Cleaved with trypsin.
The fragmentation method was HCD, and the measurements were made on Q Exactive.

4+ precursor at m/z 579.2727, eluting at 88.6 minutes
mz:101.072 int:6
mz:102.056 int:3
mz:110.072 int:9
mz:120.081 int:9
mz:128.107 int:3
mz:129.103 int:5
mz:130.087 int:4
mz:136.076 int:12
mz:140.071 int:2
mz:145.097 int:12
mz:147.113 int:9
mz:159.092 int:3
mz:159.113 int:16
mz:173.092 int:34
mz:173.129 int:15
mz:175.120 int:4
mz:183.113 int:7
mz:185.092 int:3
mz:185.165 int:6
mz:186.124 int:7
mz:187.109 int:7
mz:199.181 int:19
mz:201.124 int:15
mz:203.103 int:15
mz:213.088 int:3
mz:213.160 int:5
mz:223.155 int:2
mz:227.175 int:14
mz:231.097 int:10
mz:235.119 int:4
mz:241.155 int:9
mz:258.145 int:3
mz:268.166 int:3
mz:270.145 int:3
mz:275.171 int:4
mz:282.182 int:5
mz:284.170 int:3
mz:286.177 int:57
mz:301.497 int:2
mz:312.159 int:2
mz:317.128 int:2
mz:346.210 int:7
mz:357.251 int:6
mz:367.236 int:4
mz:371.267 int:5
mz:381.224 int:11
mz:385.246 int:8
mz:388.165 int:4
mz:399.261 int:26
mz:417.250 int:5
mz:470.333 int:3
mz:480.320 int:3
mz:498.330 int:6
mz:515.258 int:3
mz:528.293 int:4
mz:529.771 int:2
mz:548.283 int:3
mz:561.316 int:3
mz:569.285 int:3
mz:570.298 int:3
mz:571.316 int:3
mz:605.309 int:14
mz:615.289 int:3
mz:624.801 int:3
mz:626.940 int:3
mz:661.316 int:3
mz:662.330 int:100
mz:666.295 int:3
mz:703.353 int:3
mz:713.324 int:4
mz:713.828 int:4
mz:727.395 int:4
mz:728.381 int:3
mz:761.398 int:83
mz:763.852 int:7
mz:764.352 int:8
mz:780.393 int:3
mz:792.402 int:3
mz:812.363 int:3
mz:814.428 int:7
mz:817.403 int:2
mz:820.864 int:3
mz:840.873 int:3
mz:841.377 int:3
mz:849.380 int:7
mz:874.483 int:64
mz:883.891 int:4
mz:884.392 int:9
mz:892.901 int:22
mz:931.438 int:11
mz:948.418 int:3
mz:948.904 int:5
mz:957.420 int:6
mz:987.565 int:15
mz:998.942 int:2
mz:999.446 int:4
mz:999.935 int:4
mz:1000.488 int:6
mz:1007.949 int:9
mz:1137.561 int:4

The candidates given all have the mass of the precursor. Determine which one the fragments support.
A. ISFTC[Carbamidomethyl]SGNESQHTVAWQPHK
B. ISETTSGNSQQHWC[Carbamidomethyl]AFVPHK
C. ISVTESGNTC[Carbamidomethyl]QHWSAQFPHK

C; ISVTESGNTC[Carbamidomethyl]QHWSAQFPHK.

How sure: 99%
Labelled peaks:
101.072,immonium Q
102.056,immonium E
110.072,immonium H
120.081,immonium F
129.103,y1-H2O
130.087,y1-NH3
147.113,y1
159.092,immonium W
173.129,a2
183.113,b2-H2O
201.124,b2
282.182,b3-H2O
284.170,y2
381.224,y3
528.293,y4
569.285,y9++
624.801,y10-NH3++
713.324,y11++
713.828,y11++ M+1
727.395,y6
763.852,y12++
764.352,y12++ M+1
812.363,y13-NH3++
814.428,y7
820.864,y13++
840.873,y14-NH3++
841.377,y14-NH3++ M+1
849.380,y14++
883.891,y15-H2O++
884.392,y15-NH3++
892.901,y15++
948.418,y16-H2O++
948.904,y16-NH3++
957.420,y16++
998.942,y17-H2O++
999.446,y17-NH3++
1000.488,y8
1007.949,y17++
1137.561,y9